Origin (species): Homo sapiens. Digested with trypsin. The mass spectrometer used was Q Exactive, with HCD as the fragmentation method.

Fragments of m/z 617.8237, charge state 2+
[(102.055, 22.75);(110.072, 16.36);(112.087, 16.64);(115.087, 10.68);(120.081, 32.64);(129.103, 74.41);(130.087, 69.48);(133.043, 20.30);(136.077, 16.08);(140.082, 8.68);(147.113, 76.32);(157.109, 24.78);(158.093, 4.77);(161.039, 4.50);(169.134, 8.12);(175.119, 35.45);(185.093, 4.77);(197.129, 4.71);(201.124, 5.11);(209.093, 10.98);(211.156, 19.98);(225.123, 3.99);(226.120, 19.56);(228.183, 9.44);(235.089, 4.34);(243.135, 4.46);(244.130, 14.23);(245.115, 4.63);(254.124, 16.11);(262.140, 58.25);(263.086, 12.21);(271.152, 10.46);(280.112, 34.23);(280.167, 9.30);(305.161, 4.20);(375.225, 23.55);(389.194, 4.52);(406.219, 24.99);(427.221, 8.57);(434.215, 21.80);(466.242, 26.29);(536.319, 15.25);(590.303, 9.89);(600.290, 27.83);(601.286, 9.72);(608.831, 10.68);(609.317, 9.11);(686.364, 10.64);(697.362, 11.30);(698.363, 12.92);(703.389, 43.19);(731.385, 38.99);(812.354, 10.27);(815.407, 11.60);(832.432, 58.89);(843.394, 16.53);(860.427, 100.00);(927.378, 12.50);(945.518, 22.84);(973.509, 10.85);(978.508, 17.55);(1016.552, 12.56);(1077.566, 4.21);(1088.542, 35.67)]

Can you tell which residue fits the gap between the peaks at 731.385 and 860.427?
The residue mass of glutamate (E) is 129.043, which matches the gap of 129.042.

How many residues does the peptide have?
Peptide length = 10 residues.

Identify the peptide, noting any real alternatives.
* RNYPSLELDK (99%)

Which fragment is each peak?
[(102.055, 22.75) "immonium E";(110.072, 16.36) "?";(112.087, 16.64) "immonium R-NH3";(115.087, 10.68) "?";(120.081, 32.64) "?";(129.103, 74.41) "y1-H2O";(130.087, 69.48) "y1-NH3";(133.043, 20.30) "?";(136.077, 16.08) "immonium Y";(140.082, 8.68) "?";(147.113, 76.32) "y1";(157.109, 24.78) "?";(158.093, 4.77) "?";(161.039, 4.50) "?";(169.134, 8.12) "?";(175.119, 35.45) "?";(185.093, 4.77) "internal-PS";(197.129, 4.71) "?";(201.124, 5.11) "internal-SL";(209.093, 10.98) "?";(211.156, 19.98) "?";(225.123, 3.99) "internal-LE-H2O";(226.120, 19.56) "?";(228.183, 9.44) "?";(235.089, 4.34) "?";(243.135, 4.46) "internal-LE";(244.130, 14.23) "y2-H2O";(245.115, 4.63) "y2-NH3";(254.124, 16.11) "b2-NH3";(262.140, 58.25) "y2";(263.086, 12.21) "?";(271.152, 10.46) "b2";(280.112, 34.23) "?";(280.167, 9.30) "?";(305.161, 4.20) "?";(375.225, 23.55) "y3";(389.194, 4.52) "?";(406.219, 24.99) "a3";(427.221, 8.57) "internal-PSLE";(434.215, 21.80) "b3";(466.242, 26.29) "?";(536.319, 15.25) "?";(590.303, 9.89) "?";(600.290, 27.83) "b5-H2O";(601.286, 9.72) "?";(608.831, 10.68) "?";(609.317, 9.11) "precursor-NH3^2";(686.364, 10.64) "?";(697.362, 11.30) "?";(698.363, 12.92) "?";(703.389, 43.19) "a6";(731.385, 38.99) "b6";(812.354, 10.27) "?";(815.407, 11.60) "?";(832.432, 58.89) "a7";(843.394, 16.53) "b7-NH3";(860.427, 100.00) "b7";(927.378, 12.50) "?";(945.518, 22.84) "a8";(973.509, 10.85) "b8";(978.508, 17.55) "?";(1016.552, 12.56) "?";(1077.566, 4.21) "?";(1088.542, 35.67) "b9"]

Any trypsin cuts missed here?
The count is 1, after R1.